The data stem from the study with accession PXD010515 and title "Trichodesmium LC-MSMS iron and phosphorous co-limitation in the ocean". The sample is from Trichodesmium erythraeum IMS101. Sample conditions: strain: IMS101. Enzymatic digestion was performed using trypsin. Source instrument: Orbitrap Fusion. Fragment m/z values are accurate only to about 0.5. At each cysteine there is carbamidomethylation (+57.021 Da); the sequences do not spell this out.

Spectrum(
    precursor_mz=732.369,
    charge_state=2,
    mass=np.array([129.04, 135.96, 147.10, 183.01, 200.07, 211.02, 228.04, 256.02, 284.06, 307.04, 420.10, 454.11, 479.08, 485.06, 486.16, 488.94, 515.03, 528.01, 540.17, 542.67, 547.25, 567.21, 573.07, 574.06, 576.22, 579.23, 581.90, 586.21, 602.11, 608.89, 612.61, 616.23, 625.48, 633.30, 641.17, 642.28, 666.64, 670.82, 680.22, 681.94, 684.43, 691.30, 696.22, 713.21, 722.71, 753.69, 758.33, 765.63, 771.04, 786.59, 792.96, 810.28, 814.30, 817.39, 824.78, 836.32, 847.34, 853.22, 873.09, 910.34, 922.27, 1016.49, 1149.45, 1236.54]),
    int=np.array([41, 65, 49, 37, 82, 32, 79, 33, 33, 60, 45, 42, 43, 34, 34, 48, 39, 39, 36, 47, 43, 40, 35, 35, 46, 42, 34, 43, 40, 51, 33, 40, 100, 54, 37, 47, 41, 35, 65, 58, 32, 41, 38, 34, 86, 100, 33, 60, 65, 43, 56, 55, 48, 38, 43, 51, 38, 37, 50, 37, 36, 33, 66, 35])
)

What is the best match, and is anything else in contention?
NLSPNQINYICK
P(correct): 99%
Other possibilities: none in contention

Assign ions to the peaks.
ion	m/z
a2	200.07
b2	228.04
y9	1149.45
imm Y	135.96
y2	307.04
y6	810.28
y1	147.10
y3	420.10
y1-18	129.04
y10	1236.54
b2-17	211.02

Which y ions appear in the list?
y1, y2, y3, y6, y9 and y10.

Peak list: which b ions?
b2.

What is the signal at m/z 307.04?
Assignment for m/z 307.04: y2, i.e. the last 2 residues (CK), charge 1+.